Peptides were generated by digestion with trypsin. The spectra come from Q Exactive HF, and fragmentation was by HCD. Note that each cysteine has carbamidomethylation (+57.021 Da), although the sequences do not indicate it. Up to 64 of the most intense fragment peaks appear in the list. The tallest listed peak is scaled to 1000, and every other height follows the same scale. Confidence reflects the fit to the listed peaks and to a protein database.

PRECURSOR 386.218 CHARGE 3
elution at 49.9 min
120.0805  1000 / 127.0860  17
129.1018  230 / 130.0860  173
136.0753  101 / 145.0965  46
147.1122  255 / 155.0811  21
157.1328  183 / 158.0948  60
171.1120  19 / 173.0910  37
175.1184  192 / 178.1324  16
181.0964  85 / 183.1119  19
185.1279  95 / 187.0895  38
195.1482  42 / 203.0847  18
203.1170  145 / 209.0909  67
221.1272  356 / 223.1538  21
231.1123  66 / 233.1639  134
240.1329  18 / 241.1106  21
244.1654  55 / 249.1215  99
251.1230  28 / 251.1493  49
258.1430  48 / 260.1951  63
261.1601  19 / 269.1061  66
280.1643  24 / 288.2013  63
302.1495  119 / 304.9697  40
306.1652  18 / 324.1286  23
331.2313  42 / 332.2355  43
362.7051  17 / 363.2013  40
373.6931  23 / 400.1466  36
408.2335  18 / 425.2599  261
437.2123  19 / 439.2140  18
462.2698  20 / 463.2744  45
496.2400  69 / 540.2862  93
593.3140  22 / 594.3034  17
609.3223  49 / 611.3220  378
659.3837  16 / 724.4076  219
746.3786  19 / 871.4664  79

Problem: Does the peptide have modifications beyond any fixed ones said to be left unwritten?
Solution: None to report.

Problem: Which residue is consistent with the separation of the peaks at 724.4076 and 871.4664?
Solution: Taking the difference yields 147.0588, in agreement with phenylalanine (F), residue mass 147.0684.

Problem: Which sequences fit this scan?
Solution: IATFIADHIR (almost certain)

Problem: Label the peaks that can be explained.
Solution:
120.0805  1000 F immonium / 127.0860  17 ?
129.1018  230 ? / 130.0860  173 ?
136.0753  101 ? / 145.0965  46 internal-AT-28
147.1122  255 ? / 155.0811  21 internal-AT-18
157.1328  183 a2 / 158.0948  60 ?
171.1120  19 ? / 173.0910  37 internal-AT
175.1184  192 y1 / 178.1324  16 ?
181.0964  85 ? / 183.1119  19 ?
185.1279  95 b2 / 187.0895  38 ?
195.1482  42 ? / 203.0847  18 ?
203.1170  145 ? / 209.0909  67 ?
221.1272  356 internal-TF-28 / 223.1538  21 internal-HI-28
231.1123  66 internal-TF-18 / 233.1639  134 internal-FI-28
240.1329  18 ? / 241.1106  21 ?
244.1654  55 ? / 249.1215  99 internal-TF
251.1230  28 ? / 251.1493  49 internal-HI
258.1430  48 ? / 260.1951  63 ?
261.1601  19 internal-FI / 269.1061  66 ?
280.1643  24 ? / 288.2013  63 y2
302.1495  119 ? / 304.9697  40 ?
306.1652  18 y5^2 / 324.1286  23 internal-ADH
331.2313  42 ? / 332.2355  43 ?
362.7051  17 y6^2 / 363.2013  40 ?
373.6931  23 ? / 400.1466  36 ?
408.2335  18 y3-17 / 425.2599  261 y3
437.2123  19 internal-IADH / 439.2140  18 ?
462.2698  20 ? / 463.2744  45 ?
496.2400  69 ? / 540.2862  93 y4
593.3140  22 y5-18 / 594.3034  17 ?
609.3223  49 ? / 611.3220  378 y5
659.3837  16 ? / 724.4076  219 y6
746.3786  19 ? / 871.4664  79 y7

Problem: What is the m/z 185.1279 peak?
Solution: m/z 185.1279 represents b2, namely the first 2 residues (IA), charge 1+.